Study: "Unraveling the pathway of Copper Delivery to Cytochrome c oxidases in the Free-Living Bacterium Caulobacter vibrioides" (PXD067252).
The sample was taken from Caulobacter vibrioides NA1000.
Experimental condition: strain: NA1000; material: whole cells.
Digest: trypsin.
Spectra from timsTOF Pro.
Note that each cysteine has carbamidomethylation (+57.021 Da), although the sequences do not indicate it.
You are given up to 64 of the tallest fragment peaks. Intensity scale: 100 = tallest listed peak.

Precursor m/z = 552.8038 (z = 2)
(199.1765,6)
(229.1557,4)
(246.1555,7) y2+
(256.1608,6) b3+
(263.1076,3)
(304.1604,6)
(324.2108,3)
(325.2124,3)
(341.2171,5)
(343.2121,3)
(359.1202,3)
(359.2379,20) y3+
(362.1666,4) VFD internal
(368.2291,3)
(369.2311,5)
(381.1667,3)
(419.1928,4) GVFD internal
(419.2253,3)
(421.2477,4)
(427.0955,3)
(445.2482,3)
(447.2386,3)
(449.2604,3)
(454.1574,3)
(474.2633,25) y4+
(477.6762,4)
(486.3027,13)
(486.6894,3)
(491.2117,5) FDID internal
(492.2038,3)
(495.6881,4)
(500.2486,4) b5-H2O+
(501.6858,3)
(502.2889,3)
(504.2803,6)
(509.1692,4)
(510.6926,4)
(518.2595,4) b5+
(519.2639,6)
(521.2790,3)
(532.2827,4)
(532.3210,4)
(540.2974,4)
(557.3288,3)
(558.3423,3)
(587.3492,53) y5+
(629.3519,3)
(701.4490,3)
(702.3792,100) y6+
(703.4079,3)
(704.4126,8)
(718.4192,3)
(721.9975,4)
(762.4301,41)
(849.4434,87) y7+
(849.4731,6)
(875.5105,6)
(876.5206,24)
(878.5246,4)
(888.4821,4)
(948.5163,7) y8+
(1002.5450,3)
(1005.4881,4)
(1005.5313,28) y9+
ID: VGVFDIDLAR
Certainty: 0.99
Alternative assignments: -
Mods: none; Elemental formula: C50H81N13O15; Error: -4.0 ppm; Intensity explained: 58%; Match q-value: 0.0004; Source protein: MviM-like NAD-dependent oxidoreductase (CCNA_02094, A0A0H3CB32); Location: 32-41; Observed mass: 1103.593 Da